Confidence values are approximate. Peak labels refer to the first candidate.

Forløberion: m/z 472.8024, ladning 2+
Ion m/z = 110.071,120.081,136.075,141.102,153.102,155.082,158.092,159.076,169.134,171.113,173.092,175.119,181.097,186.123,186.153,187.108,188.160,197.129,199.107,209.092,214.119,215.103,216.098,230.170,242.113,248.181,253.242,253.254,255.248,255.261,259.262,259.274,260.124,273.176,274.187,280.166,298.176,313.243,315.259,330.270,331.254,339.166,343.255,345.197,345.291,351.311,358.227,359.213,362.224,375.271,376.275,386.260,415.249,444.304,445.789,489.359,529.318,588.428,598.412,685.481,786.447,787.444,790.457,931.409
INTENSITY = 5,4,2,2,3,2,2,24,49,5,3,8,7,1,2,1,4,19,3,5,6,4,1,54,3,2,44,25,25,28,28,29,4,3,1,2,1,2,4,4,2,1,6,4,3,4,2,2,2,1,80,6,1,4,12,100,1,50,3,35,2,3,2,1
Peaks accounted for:
- 376.275: y1
- 489.359: y2
- 588.428: y3
- 685.481: y4
- 159.076: b2
- 260.124: b3
- 242.113: b3-H2O
- 339.166: b4-H2O
- 280.166: int(TPV-H2O)
- 298.176: int(TPV)
- 230.170: cleaved tag
ID: SATPVIK[TMT6plex], probability 95%
Theoretical neutral mass: 943.5905 Da; Precursor error: -0.3 ppm; Source protein: Transmembrane protein 59 (MGAL_10B009662, A0A8B6BZN7); Species: Mytilus galloprovincialis; Observed mass: 943.590 Da

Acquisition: The sample was sourced from Mytilus galloprovincialis. The sample: material: oocytes; multiplexed conditions: seawater control, DMSO 1.5 M, ethylene glycol 1.5 M, each cryoprotectant with flash freezing or monitored slow freezing; fraction: 3. The peptides come from proteins digested with trypsin. Data acquired on LTQ Orbitrap Elite.